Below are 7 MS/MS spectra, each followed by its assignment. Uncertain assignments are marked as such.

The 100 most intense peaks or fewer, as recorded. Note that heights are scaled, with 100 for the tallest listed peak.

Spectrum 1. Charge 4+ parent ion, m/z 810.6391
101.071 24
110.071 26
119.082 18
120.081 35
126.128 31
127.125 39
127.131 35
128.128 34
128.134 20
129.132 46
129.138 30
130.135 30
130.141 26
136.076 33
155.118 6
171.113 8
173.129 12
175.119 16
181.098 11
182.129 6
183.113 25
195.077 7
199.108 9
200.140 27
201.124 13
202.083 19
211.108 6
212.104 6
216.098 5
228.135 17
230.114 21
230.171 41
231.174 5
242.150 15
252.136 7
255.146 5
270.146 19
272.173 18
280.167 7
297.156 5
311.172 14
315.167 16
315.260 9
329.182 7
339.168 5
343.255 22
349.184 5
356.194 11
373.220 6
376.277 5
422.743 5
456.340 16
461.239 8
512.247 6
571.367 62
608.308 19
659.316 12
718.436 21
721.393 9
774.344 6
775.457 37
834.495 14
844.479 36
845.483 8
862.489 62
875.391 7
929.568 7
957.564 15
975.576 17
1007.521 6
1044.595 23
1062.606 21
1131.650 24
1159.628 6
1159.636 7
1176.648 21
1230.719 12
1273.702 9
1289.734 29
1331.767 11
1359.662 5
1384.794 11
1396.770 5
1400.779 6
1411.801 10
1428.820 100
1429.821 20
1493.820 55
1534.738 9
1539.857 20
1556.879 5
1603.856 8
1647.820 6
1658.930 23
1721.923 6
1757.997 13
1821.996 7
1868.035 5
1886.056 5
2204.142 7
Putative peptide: (tmt)-C(cam)AFISQASATMHLPATIGDYTDFYSSR
Assignment confidence: firm
Not ruled out: none
Intensity explained: 33%
Peak labels:
- 101.071: Q immonium
- 110.071: H immonium
- 120.081: F immonium
- 126.128: reporter ion
- 127.125: reporter ion
- 127.131: reporter ion
- 128.128: reporter ion
- 128.134: reporter ion
- 129.132: reporter ion
- 129.138: reporter ion
- 130.135: reporter ion
- 130.141: reporter ion
- 136.076: Y immonium
- 175.119: y1
- 230.171: intact tag
- 231.174: intact tag isotope
- 349.184: y3
- 461.239: b2
- 512.247: y4
- 608.308: b3
- 659.316: y5
- 721.393: b4
- 774.344: y6
- 875.391: y7
- 1007.521: b7
- 1534.738: b12
- 1647.820: b13

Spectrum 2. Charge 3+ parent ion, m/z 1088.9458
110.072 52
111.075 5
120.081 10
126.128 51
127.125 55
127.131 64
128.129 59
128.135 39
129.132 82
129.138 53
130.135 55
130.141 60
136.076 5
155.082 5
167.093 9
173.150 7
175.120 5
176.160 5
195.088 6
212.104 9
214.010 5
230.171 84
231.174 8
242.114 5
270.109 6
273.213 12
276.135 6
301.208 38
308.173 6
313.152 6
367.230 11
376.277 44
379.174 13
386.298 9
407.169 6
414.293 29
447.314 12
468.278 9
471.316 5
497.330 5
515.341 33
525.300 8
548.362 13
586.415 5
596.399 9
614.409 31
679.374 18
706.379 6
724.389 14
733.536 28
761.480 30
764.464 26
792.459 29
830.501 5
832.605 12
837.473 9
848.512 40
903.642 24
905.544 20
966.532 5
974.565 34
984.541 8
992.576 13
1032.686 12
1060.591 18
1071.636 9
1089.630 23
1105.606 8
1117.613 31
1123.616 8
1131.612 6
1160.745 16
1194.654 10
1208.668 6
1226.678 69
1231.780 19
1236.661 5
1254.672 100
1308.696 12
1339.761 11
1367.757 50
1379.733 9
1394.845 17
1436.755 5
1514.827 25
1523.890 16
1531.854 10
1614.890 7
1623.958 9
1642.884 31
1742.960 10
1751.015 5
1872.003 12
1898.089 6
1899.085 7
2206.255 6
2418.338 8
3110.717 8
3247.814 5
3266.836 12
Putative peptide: (tmt)-AITVFSPDGHLFQVEYAQEAVK(tmt)K(tmt)
Assignment confidence: firm
Not ruled out: none
Intensity explained: 76%
Peak labels:
- 110.072: H immonium
- 111.075: H immonium isotope
- 120.081: F immonium
- 126.128: reporter ion
- 127.125: reporter ion
- 127.131: reporter ion
- 128.129: reporter ion
- 128.135: reporter ion
- 129.132: reporter ion
- 129.138: reporter ion
- 130.135: reporter ion
- 130.141: reporter ion
- 136.076: Y immonium
- 167.093: int(GH-CO)
- 195.088: int(GH)
- 230.171: intact tag
- 231.174: intact tag isotope
- 270.109: int(PDG)
- 273.213: a1
- 276.135: int(FQ)
- 301.208: b1
- 308.173: int(GHL)
- 376.277: y1
- 386.298: a2
- 407.169: int(PDGH)
- 414.293: b2
- 497.330: b3-H2O
- 515.341: b3
- 586.415: a4
- 596.399: b4-H2O
- 614.409: b4
- 733.536: y2
- 761.480: b5
- 830.501: b6-H2O
- 832.605: y3
- 848.512: b6
- 903.642: y4
- 1032.686: y5
- 1060.591: b8
- 1117.613: b9
- 1160.745: y6
- 1226.678: a10
- 1231.780: y7
- 1236.661: b10-H2O
- 1254.672: b10
- 1339.761: a11
- 1367.757: b11
- 1394.845: y8
- 1514.827: b12
- 1523.890: y9
- 1614.890: a13
- 1642.884: b13
- 1751.015: y11
- 1898.089: y12
- 1899.085: y12 isotope

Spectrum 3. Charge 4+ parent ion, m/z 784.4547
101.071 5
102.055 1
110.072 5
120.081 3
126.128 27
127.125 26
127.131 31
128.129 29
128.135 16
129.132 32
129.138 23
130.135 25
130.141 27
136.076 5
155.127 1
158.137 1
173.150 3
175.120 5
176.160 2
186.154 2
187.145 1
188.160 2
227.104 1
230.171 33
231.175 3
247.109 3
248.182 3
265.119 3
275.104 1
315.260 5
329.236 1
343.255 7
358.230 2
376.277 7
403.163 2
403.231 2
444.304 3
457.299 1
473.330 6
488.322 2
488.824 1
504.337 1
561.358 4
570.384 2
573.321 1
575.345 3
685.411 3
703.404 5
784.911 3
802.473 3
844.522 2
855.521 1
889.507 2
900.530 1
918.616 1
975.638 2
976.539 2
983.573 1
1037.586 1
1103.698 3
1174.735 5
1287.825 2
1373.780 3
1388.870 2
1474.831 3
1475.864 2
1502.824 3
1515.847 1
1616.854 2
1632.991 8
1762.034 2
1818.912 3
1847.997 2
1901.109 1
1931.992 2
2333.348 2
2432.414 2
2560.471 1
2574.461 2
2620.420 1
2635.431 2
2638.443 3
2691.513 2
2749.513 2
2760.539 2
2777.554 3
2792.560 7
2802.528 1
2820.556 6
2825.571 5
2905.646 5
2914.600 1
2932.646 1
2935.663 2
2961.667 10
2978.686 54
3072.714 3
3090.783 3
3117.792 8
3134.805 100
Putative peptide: (tmt)-LTMQVSSLQREPFTIAQGK(tmt)GQK(tmt)
Assignment confidence: firm
Not ruled out: none
Intensity explained: 72%
Peak labels:
- 101.071: Q immonium
- 102.055: E immonium
- 120.081: F immonium
- 126.128: reporter ion
- 127.125: reporter ion
- 127.131: reporter ion
- 128.129: reporter ion
- 128.135: reporter ion
- 129.132: reporter ion
- 129.138: reporter ion
- 130.135: reporter ion
- 130.141: reporter ion
- 230.171: intact tag
- 231.175: intact tag isotope
- 315.260: a1
- 343.255: b1
- 376.277: y1
- 444.304: b2
- 488.322: y5^2
- 488.824: y5^2 isotope
- 504.337: y2
- 561.358: y3
- 575.345: b3
- 703.404: b4
- 802.473: b5
- 889.507: b6
- 918.616: y4
- 975.638: y5
- 976.539: b7
- 1103.698: y6
- 1174.735: y7
- 1287.825: y8
- 1373.780: b10
- 1388.870: y9
- 1474.831: a11
- 1502.824: b11
- 1632.991: y11
- 1762.034: y12
- 1847.997: b14
- 1901.109: y13-NH3
- 2333.348: y17
- 2432.414: y18
- 2560.471: y19
- 2574.461: b19
- 2691.513: y20
- 2792.560: y21
- 3134.805: parent

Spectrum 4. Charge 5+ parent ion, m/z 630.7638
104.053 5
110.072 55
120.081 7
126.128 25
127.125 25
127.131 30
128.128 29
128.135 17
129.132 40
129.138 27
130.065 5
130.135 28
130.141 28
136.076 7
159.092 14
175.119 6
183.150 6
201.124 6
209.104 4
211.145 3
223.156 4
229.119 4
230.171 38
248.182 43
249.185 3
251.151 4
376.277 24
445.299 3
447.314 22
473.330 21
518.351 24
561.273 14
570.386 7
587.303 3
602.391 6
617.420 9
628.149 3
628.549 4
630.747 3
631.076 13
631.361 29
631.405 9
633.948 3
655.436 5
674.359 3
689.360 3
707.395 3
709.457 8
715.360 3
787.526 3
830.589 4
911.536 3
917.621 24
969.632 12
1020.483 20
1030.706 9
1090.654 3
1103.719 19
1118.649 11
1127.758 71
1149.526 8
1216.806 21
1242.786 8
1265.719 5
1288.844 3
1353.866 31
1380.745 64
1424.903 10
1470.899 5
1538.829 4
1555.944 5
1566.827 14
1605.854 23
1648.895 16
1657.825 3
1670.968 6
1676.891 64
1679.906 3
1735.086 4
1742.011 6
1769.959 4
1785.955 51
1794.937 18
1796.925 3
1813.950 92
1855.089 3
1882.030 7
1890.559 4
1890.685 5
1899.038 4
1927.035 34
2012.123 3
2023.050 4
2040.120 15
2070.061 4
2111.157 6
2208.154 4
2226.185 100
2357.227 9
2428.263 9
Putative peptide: (tmt)-SEDISK(tmt)FDWLDLDPLSK(tmt)PK(tmt)
Assignment confidence: firm
Not ruled out: none
Intensity explained: 40%
Peak labels:
- 120.081: F immonium
- 126.128: reporter ion
- 127.125: reporter ion
- 127.131: reporter ion
- 128.128: reporter ion
- 128.135: reporter ion
- 129.132: reporter ion
- 129.138: reporter ion
- 130.135: reporter ion
- 130.141: reporter ion
- 159.092: W immonium
- 230.171: intact tag
- 376.277: y1
- 473.330: y2
- 561.273: b3
- 655.436: int(PLSK(tmt))
- 674.359: b4
- 707.395: int(SK(tmt)FD)
- 830.589: y3
- 917.621: y4
- 1030.706: y5
- 1090.654: a6
- 1118.649: b6
- 1127.758: y6
- 1242.786: y7
- 1265.719: b7
- 1380.745: b8
- 1470.899: y9
- 1538.829: a9
- 1566.827: b9
- 1679.906: b10
- 1794.937: b11
- 2023.050: b13

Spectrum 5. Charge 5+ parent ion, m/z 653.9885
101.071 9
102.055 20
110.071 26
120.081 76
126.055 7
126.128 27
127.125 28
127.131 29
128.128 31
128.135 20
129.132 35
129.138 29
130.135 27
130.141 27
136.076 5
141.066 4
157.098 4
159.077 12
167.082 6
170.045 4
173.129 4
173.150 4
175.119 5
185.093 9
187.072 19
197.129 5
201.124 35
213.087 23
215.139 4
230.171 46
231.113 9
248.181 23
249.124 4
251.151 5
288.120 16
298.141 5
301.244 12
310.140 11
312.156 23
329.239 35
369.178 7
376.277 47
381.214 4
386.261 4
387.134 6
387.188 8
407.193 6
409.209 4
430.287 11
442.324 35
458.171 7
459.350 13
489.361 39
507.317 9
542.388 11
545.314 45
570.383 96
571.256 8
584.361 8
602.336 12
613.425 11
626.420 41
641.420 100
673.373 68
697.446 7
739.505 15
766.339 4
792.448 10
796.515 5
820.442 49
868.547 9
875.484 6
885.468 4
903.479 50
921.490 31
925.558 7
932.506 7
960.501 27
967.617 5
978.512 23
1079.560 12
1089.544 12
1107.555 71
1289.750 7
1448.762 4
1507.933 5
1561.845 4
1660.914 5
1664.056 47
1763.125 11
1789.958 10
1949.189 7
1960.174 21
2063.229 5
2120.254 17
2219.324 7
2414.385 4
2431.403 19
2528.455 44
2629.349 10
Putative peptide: (tmt)-VLQAPPPDVGNGEVPK(tmt)ELVELHLK(tmt)
Assignment confidence: firm
Not ruled out: none
Intensity explained: 55%
Peak labels:
- 101.071: Q immonium
- 102.055: E immonium
- 110.071: H immonium
- 126.128: reporter ion
- 127.125: reporter ion
- 127.131: reporter ion
- 128.128: reporter ion
- 128.135: reporter ion
- 129.132: reporter ion
- 129.138: reporter ion
- 130.135: reporter ion
- 130.141: reporter ion
- 230.171: intact tag
- 301.244: a1
- 310.140: int(PPD)
- 312.156: int(PDV)
- 329.239: b1
- 369.178: int(PDVG)
- 376.277: y1
- 407.193: int(PPPD)
- 409.209: int(PPDV)
- 442.324: b2
- 489.361: y2
- 542.388: a3
- 570.383: b3
- 584.361: int(PK(tmt)E)
- 613.425: a4
- 626.420: y3
- 641.420: b4
- 697.446: int(PK(tmt)EL)
- 739.505: y4
- 796.515: int(PK(tmt)ELV)
- 868.547: y5
- 925.558: int(PK(tmt)ELVE)
- 967.617: y6
- 1664.056: y10
- 1763.125: y11
- 1949.189: y13
- 2063.229: y14
- 2120.254: y15
- 2219.324: y16
- 2414.385: y18-NH3
- 2431.403: y18
- 2528.455: y19

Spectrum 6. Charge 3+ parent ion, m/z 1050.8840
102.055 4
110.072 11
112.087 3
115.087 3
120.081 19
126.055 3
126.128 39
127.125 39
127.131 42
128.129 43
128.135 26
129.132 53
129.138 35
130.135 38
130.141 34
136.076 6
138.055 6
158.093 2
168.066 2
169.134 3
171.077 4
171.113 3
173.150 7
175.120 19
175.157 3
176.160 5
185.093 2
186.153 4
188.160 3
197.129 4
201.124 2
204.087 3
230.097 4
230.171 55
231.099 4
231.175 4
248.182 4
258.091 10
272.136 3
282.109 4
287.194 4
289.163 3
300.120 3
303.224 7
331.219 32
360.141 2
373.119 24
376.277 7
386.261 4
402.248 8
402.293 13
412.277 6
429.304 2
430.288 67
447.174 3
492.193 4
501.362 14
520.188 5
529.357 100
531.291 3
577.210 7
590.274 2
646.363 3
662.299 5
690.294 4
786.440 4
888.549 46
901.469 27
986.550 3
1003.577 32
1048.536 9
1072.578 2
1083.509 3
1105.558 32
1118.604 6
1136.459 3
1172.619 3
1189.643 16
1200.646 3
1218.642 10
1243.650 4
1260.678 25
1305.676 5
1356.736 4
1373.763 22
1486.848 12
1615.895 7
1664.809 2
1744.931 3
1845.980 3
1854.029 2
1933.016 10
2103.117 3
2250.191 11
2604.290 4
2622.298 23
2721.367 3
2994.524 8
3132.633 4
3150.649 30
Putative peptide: (tmt)-TVVPC(cam)DFGLSTEEILAADDK(tmt)ELNR
Assignment confidence: firm
Not ruled out: none
Intensity explained: 90%
Peak labels:
- 102.055: E immonium
- 112.087: R-NH3 immonium
- 120.081: F immonium
- 126.128: reporter ion
- 127.125: reporter ion
- 127.131: reporter ion
- 128.129: reporter ion
- 128.135: reporter ion
- 129.132: reporter ion
- 129.138: reporter ion
- 130.135: reporter ion
- 130.141: reporter ion
- 158.093: y1-NH3
- 169.134: int(VP-CO)
- 171.113: int(GL)
- 175.120: y1
- 197.129: int(VP)
- 201.124: int(LS)
- 230.097: int(PC(cam)-CO)
- 230.171: intact tag
- 231.099: int(TE)
- 231.175: intact tag isotope
- 258.091: int(PC(cam))
- 272.136: y2-NH3
- 289.163: y2
- 303.224: a1
- 331.219: b1
- 360.141: int(TEE)
- 373.119: int(PC(cam)D)
- 402.248: y3
- 402.293: a2
- 412.277: b2-H2O
- 430.288: b2
- 447.174: int(STEE)
- 501.362: a3
- 520.188: int(PC(cam)DF)
- 529.357: b3
- 531.291: y4
- 577.210: int(PC(cam)DFG)
- 690.294: int(PC(cam)DFGL)
- 786.440: b5
- 888.549: y5
- 901.469: b6
- 986.550: y6-NH3
- 1003.577: y6
- 1048.536: b7
- 1105.558: b8
- 1118.604: y7
- 1172.619: y8-NH3
- 1189.643: y8
- 1218.642: b9
- 1243.650: y9-NH3
- 1260.678: y9
- 1305.676: b10
- 1356.736: y10-NH3
- 1373.763: y10
- 1486.848: y11
- 1615.895: y12
- 1664.809: b13
- 1744.931: y13
- 1845.980: y14
- 1933.016: y15
- 2103.117: y17
- 2250.191: y18
- 2604.290: y21-H2O
- 2622.298: y21
- 2721.367: y22
- 3150.649: parent

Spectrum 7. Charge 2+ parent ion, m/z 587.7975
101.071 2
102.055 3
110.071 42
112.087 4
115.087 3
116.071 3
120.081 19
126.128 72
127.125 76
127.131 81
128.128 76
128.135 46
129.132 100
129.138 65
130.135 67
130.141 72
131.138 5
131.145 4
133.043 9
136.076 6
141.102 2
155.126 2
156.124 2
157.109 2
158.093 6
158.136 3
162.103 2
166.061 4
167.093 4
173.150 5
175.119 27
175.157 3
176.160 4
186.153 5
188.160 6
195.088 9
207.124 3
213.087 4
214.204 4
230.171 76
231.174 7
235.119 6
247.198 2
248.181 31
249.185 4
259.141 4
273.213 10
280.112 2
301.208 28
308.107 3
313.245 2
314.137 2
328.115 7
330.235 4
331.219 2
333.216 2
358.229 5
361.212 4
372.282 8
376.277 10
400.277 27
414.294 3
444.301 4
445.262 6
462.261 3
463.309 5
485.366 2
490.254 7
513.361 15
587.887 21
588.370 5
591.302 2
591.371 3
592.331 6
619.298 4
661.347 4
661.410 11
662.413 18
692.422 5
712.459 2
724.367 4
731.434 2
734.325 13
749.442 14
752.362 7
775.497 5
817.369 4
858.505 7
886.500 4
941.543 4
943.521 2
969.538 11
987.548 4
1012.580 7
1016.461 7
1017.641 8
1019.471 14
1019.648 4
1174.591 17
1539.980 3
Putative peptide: (tmt)-QSFC(cam)FTR
Assignment confidence: fair
Not ruled out: none
Peak labels:
- 101.071: Q immonium
- 112.087: R-NH3 immonium
- 120.081: F immonium
- 126.128: reporter ion
- 127.125: reporter ion
- 127.131: reporter ion
- 128.128: reporter ion
- 128.135: reporter ion
- 129.132: reporter ion
- 129.138: reporter ion
- 130.135: reporter ion
- 130.141: reporter ion
- 131.138: reporter ion
- 131.145: reporter ion
- 133.043: C(cam) immonium
- 157.109: y1-H2O
- 158.093: y1-NH3
- 175.119: y1
- 230.171: intact tag
- 231.174: intact tag isotope
- 259.141: y2-NH3
- 330.235: a1
- 358.229: b1
- 445.262: b2
- 592.331: b3
- 724.367: a4
- 752.362: b4
- 817.369: y6
- 1174.591: parent

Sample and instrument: This sample is of Homo sapiens origin. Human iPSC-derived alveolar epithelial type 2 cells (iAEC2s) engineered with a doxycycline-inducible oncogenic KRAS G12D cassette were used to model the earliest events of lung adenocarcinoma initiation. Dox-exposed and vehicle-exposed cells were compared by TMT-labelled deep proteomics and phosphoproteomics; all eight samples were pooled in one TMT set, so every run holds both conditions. Digestion enzyme: trypsin. These spectra were measured on Q Exactive HF-X. The software merged each recognised isotope cluster into one peak at charge 1.